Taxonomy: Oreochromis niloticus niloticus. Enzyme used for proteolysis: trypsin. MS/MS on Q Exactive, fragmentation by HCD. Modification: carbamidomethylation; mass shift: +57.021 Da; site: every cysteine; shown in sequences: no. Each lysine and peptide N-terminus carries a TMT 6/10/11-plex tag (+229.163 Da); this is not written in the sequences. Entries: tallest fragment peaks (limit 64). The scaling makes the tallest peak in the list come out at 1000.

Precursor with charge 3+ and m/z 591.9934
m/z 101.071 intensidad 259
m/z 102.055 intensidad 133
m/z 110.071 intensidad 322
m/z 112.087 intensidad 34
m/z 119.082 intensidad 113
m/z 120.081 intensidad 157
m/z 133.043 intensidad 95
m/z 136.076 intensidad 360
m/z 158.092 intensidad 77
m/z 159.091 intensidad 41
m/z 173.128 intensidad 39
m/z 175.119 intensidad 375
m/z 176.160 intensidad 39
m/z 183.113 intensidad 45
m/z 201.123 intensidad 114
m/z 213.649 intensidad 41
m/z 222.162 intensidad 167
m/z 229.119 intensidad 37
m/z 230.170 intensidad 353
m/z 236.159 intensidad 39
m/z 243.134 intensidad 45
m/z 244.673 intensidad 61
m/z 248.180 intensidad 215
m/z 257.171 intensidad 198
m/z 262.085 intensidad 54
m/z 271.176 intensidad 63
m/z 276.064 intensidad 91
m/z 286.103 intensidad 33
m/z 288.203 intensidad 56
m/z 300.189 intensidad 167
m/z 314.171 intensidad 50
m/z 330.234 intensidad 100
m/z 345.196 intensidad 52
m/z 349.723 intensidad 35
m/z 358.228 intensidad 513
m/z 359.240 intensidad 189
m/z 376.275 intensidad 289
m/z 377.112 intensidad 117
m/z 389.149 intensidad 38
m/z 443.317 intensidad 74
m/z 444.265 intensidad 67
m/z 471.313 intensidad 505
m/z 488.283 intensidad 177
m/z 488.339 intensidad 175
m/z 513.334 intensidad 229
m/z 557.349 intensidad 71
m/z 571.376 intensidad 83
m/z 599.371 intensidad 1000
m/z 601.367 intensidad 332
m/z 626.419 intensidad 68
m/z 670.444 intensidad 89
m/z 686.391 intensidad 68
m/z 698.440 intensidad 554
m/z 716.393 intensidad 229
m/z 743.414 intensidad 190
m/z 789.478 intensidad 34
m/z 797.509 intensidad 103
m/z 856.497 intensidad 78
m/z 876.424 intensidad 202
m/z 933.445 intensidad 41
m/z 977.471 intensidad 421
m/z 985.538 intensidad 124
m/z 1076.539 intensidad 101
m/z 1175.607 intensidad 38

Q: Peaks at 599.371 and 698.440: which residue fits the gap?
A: A gap of 99.069 fits valine (V), residue mass 99.068.

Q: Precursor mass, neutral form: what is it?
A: Evaluating 3 × (m/z − 1.00728) gives 1772.958 Da.

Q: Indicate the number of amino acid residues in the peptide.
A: 13 residues.

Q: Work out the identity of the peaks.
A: {"imm(Q)": 101.071, "imm(E)": 102.055, "imm(R-NH3)": 112.087, "imm(C(cam))": 133.043, "y1-NH3": 158.092, "VT-CO internal": 173.128, "y1": 175.119, "VT-H2O internal": 183.113, "VT internal": 201.123, "DL internal": 229.119, "cleaved tag": 230.170, "LE internal": 243.134, "TC internal": 262.085, "y2-NH3": 271.176, "CD internal": 276.064, "y2": 288.203, "VVT internal": 300.189, "LEA internal": 314.171, "a1": 330.234, "b1": 358.228, "y3": 359.240, "TCD internal": 377.112, "CDL internal": 389.149, "a2": 443.317, "b2": 471.313, "y4": 488.283, "a3": 571.376, "b3": 599.371, "y5": 601.367, "a4": 670.444, "b4": 698.440, "y6": 716.393, "b5": 797.509, "y7": 876.424, "y8": 977.471, "y9": 1076.539, "y10": 1175.607}

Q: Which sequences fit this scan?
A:
* QIQVVTCDLEALR: confident

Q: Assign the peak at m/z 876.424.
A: The peak at m/z 876.424 is assigned to y7, which represents the last 7 residues (CDLEALR), charge 1+.